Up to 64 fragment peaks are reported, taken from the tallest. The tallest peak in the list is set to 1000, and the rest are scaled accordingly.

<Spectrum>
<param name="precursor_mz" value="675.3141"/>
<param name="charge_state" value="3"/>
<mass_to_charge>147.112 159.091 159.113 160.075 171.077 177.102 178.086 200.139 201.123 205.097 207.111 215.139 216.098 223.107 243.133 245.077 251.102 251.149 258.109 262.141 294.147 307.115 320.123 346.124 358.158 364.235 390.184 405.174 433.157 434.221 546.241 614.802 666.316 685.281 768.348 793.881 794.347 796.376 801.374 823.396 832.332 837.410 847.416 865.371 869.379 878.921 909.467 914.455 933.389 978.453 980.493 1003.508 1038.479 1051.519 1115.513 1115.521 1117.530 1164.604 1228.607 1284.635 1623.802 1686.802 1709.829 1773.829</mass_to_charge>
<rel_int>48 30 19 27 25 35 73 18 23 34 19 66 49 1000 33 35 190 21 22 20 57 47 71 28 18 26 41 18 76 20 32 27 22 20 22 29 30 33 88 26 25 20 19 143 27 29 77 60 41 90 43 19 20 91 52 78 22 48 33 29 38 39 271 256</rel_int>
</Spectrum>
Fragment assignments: [(147.112, "y(1) +K"), (294.147, "y(2) +M[Oxidation]"), (865.371, "y(7)"), (978.453, "y(8) +I"), (1115.513, "y(9) +H"), (1228.607, "y(10) +L"), (614.802, "y(10)++"), (1686.802, "y(14)"), (1773.829, "y(15) +S"), (251.102, "b(2) +SY"), (801.374, "b(14)++"), (914.455, "y(8)-CH4SO"), (1051.519, "y(9)-CH4SO"), (1164.604, "y(10)-CH4SO"), (1709.829, "y(15)-CH4SO"), (320.123, "b(3)-H2O"), (223.107, "a(2)"), (215.139, "internal EI-CO"), (243.133, "internal EI"), (245.077, "internal DE"), (251.149, "internal LH"), (258.109, "internal EQ"), (346.124, "internal TDE"), (358.158, "internal DEI"), (364.235, "internal ILH"), (433.157, "internal STDE")]
Proposed peptide: SYSTDEILHIANEQEM[Oxidation]K
Certainty: 99%
Lower-ranked matches: none found
Calculated monoisotopic mass: 2022.9204 Da
Explained intensity: 71%
Bonds covered: 9 of 16
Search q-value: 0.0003
Taxon: Flavobacterium johnsoniae
Order not shown by the fragments: S1-Y2, T4-I7, A11-Q14

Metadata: Derived from Flavobacterium johnsoniae. Experimental condition: strain: CJ1827 (streptomycin-resistant derivative of ATCC 17061); material: cell lysate; medium: Casitone Yeast Extract (CYE); extract: anti-GFP co-immunoprecipitation after DSSO cross-linking. The digestion used trypsin. Acquisition was done on Q Exactive Plus. Fragment peaks have been charge-reduced to 1+ wherever their charge could be determined.